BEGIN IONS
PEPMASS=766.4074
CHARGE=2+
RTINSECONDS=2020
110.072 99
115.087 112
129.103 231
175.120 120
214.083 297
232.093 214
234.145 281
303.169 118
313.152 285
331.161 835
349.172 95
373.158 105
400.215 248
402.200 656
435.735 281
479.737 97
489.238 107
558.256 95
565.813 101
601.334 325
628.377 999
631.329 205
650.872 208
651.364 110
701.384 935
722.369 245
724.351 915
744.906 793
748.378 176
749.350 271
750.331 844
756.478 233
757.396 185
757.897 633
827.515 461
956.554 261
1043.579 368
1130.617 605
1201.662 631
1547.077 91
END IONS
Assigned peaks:
y1 +R 175.120
y6 628.377
y7 +K 756.478
y8 +A 827.515
y9 +E 956.554
y10 +S 1043.579
y11 +S 1130.617
y11++ 565.813
y12 +A 1201.662
y12++ 601.334
y13++ +V 650.872
y14++ +T 701.384
b2 +[Carbamyl]-ST 232.093
b3 +V 331.161
b4 +A 402.200
b5 +S 489.238
b2-H2O 214.083
b3-H2O 313.152
b6-H2O 558.256
a3 303.169
prec-H2O++ 757.396
prec-NH3++ 757.897
Assignment: [Carbamyl]-STVASSEAKPAATIR
Confidence: 0.99
PTMs: carbamylation on the N-terminus
Chemical formula: C63H110N20O24
Precursor mass error: +0.0 ppm
Bond coverage: 10 of 14
From protein: Nuclear factor related to kappa-B-binding protein (NFRKB, Q6P4R8)
Location: 1075-1089
Organism: Homo sapiens
Order taken from the database: P10-I14

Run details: The sample was sourced from Homo sapiens. Recorded for this sample: strain: U2OS; treatment: untreated; time: 0 h; extract: His10-SUMO-2 conjugate purification (denaturing). Digestion enzyme: trypsin. Method used for fragmentation: HCD.